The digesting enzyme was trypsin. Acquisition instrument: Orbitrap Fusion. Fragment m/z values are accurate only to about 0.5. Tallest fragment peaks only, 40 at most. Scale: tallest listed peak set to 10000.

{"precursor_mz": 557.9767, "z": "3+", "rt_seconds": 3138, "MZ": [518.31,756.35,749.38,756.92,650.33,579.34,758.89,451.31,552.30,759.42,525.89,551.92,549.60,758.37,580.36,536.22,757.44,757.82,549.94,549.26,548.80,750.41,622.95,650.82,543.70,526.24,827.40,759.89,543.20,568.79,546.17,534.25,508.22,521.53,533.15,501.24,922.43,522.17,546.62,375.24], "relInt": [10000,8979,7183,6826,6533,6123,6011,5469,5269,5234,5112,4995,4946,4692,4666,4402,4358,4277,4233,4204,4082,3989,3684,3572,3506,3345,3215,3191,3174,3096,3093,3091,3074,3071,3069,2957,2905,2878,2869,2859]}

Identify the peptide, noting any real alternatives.
  [+304.2071]-RAEAIGYAYPTR - 0.98

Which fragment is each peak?
y4	536.22
p-H2O(3+)	552.30
b8(2+)	568.79
b9(2+)	650.33
b11(2+)	749.38
y7	827.40
y8-H2O	922.43